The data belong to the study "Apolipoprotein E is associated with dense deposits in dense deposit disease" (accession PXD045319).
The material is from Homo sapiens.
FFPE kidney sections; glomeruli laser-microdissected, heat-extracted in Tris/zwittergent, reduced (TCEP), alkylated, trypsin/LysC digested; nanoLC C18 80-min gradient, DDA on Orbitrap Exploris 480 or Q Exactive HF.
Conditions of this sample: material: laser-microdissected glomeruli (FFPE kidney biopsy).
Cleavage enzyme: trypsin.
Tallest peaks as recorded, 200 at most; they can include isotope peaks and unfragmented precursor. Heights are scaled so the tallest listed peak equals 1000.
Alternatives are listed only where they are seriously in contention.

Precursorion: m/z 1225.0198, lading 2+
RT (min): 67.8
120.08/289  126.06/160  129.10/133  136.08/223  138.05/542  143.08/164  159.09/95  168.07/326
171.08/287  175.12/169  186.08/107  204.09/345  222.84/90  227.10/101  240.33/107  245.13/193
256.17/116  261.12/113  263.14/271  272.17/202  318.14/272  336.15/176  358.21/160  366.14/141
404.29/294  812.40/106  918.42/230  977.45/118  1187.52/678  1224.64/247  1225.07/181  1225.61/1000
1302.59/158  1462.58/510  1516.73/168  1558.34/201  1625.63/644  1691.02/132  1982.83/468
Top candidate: FSTMPFLYC[Carbamidomethyl]N[Deamidated]PGDVC[Carbamidomethyl]YYASR - 0.90
PTMs: carbamidomethylation on C9, deamidation on N10 and carbamidomethylation on C15; Elemental formula: C110H153N25O33S3; Theoretical neutral mass: 2448.0225 Da; Error: +1.0 ppm; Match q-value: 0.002; Measured neutral mass: 2448.025 Da; Order not shown by the fragments: F1-T3, P5-L7, C9-N10, P11-D13, V14-S19
Assignments: 175.12 y1 | 918.42 y7 | 1187.52 y10 | 1462.58 y12 | 1625.63 y13 | 1982.83 y16 | 336.15 b3 | 245.13 y2-NH3 | 318.14 b3-H2O | 358.21 internal PFL | 120.08 F immonium | 136.08 Y immonium